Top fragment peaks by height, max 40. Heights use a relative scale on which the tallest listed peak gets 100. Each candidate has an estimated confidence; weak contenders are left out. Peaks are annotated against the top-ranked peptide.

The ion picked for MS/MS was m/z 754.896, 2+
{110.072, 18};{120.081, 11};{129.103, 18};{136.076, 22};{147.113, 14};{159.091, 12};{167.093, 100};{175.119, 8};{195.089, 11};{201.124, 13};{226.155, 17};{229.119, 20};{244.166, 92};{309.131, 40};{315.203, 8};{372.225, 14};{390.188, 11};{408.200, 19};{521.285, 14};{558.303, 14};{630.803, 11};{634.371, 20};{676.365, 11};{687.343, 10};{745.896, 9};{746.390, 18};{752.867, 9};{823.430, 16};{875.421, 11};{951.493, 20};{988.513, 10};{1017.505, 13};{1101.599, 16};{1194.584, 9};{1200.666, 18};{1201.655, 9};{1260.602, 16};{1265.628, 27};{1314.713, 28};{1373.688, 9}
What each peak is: 147.11 is y1 | 244.17 is y2 | 315.20 is y3 | 372.23 is y4 | 558.30 is y5 | 687.34 is y6 | 875.42 is y8 | 988.51 is y9 | 1101.60 is y10 | 1200.67 is y11 | 1314.71 is y12 | 309.13 is b2 | 408.20 is b3 | 521.29 is b4 | 634.37 is b5 | 951.49 is b8 | 1194.58 is b10 | 1265.63 is b11 | 129.10 is y1-H2O | 226.16 is y2-H2O | 390.19 is b3-H2O | 167.09 is a1 | 745.90 is parent-H2O^2+ | 746.39 is parent-NH3^2+ | 201.12 is IS internal | 110.07 is imm. H | 159.09 is imm. W
Suggested sequence: H[Carbamidomethyl]NVLISTEWGAPK (confidence 0.70); [Carbamidomethyl]-HNVLISTEWGAPK (confidence 0.15)
These differ only in where the modification sits.
Protein: Methanethiol oxidase (SELENBP1, A0A8V1ABZ5); Organism: Gallus gallus; Observed mass: 1507.777 Da

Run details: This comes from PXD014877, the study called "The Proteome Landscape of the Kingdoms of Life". Sample conditions: organism: Gallus gallus; fraction: high-pH fraction 7. enzyme=trypsin. Instrument: Q Exactive, HCD.